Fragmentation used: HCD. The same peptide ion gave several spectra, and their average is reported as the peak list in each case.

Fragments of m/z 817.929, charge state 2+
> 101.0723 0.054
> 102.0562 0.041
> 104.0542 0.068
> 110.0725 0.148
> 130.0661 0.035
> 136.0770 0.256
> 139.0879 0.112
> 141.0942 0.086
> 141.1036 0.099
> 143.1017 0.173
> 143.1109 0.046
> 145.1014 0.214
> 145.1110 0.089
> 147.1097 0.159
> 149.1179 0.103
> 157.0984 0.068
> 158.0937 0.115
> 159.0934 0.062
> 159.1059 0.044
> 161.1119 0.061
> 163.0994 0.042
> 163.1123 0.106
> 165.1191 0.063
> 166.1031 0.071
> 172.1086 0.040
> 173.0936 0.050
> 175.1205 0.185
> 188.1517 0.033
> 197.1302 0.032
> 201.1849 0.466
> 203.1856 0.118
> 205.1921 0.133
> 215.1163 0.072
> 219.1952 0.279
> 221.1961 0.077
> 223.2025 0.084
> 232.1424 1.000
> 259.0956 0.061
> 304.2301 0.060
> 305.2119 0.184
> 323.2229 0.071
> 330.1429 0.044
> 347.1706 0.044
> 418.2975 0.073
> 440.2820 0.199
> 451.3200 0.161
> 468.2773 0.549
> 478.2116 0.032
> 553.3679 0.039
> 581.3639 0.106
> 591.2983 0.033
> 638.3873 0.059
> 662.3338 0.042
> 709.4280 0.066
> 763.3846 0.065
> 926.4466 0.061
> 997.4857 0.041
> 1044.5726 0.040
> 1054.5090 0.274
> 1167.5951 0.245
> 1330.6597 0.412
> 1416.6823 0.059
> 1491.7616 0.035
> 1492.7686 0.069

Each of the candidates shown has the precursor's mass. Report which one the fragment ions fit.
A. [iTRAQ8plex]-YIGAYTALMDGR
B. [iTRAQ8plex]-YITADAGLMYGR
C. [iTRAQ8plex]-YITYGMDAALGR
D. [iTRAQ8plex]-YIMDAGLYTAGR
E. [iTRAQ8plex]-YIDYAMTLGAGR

Choose A, [iTRAQ8plex]-YIGAYTALMDGR. In terms of matched b and y ions, the counts are 16 for A, 6 for B, 6 for C, 6 for D and 6 for E.

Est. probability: 99%
Peaks accounted for: 232.1424 [y2], 468.2773 [b1], 1054.5090 [y10], 136.0770 [imm Y], 1167.5951 [y11], 145.1014 [internal TA-CO], 440.2820 [a1], 175.1205 [y1], 305.2119 [cleaved tag], 158.0937 [y1-NH3], 581.3639 [b2], 215.1163 [y2-NH3], 104.0542 [imm M], 709.4280 [b4], 763.3846 [y7], 926.4466 [y8], 638.3873 [b3], 173.0936 [internal TA], 347.1706 [y3], 330.1429 [y3-NH3], 662.3338 [y6], 997.4857 [y9], 1044.5726 [b7], 553.3679 [a2], 591.2983 [y5], 478.2116 [y4]